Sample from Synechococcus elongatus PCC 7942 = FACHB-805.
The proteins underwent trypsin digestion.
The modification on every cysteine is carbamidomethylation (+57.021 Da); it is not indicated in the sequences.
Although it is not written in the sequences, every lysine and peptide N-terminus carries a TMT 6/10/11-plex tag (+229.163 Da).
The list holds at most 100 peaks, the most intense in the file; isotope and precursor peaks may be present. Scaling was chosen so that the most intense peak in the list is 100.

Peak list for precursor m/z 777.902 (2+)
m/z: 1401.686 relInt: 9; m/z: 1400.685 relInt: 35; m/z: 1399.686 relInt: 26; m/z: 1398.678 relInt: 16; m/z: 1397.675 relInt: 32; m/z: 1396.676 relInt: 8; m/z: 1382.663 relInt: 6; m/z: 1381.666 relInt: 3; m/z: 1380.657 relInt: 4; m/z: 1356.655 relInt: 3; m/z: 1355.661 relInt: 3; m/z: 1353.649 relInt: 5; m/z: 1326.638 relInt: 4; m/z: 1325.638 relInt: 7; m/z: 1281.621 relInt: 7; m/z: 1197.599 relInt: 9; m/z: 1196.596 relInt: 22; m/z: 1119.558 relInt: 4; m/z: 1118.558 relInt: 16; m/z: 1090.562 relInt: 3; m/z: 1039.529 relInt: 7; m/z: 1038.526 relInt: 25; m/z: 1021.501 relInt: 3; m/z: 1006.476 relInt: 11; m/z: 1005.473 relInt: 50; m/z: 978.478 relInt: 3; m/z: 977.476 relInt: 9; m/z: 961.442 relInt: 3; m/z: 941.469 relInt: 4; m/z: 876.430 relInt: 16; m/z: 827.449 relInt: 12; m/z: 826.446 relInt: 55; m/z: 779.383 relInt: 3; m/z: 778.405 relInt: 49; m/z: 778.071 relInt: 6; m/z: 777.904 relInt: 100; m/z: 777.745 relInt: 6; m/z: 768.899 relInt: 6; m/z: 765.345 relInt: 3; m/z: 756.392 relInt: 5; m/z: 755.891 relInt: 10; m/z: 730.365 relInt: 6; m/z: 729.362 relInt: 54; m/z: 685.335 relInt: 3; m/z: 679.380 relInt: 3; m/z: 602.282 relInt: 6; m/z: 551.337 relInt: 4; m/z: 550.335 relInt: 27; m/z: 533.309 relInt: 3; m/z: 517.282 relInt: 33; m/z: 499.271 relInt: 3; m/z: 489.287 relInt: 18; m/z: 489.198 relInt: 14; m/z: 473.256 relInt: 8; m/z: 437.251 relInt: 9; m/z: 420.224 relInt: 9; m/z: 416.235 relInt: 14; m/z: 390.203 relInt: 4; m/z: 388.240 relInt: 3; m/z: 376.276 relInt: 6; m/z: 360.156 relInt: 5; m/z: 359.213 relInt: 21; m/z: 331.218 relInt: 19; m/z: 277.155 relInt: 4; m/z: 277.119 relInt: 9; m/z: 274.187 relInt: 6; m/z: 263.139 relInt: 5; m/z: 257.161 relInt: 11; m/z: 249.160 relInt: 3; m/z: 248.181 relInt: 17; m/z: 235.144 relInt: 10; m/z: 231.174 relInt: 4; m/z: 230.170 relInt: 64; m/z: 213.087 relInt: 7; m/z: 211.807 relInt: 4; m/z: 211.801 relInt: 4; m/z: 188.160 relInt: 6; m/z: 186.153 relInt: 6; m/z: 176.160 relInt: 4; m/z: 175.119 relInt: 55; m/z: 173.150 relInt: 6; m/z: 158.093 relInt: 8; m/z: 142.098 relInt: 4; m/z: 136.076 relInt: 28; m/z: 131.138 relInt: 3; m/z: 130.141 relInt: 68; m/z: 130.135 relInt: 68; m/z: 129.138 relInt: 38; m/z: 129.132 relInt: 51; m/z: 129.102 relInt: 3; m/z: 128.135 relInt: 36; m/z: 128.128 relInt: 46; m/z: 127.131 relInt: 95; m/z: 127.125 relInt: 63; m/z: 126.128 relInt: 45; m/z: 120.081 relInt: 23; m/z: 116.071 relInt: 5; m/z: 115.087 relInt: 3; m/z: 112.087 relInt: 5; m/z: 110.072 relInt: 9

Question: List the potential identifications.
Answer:
  EGTPDFEIYVR [0.99]

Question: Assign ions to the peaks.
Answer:
112.087,immonium R-NH3
120.081,immonium F
126.128,tag reporter
127.125,tag reporter
127.131,tag reporter
128.128,tag reporter
128.135,tag reporter
129.132,tag reporter
129.138,tag reporter
130.135,tag reporter
130.141,tag reporter
131.138,tag reporter
136.076,immonium Y
158.093,y1-NH3
175.119,y1
213.087,int PD
230.170,cleaved tag
231.174,cleaved tag isotope
235.144,int YV-CO
249.160,int IY-CO
257.161,y2-NH3
263.139,int YV
274.187,y2
277.119,int FE
277.155,int IY
331.218,a1
359.213,b1
360.156,int PDF
388.240,a2
390.203,int FEI
416.235,b2
420.224,y3-NH3
437.251,y3
489.198,int PDFE
489.287,a3
499.271,b3-H2O
517.282,b3
533.309,y4-NH3
550.335,y4
551.337,y4 isotope
602.282,int PDFEI
679.380,y5
729.362,b5
730.365,b5 isotope
765.345,int PDFEIY
768.899,precursor-H2O++
777.904,precursor++
778.405,precursor++ isotope
826.446,y6
827.449,y6 isotope
876.430,b6
941.469,y7
977.476,a7
978.478,a7 isotope
1005.473,b7
1006.476,b7 isotope
1021.501,y8-NH3
1038.526,y8
1039.529,y8 isotope
1090.562,a8
1118.558,b8
1119.558,b8 isotope
1196.596,y10
1197.599,y10 isotope
1281.621,b9

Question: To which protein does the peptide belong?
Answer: Uncharacterized protein (Synpcc7942_1364, Q31NH5), residues 35 to 45.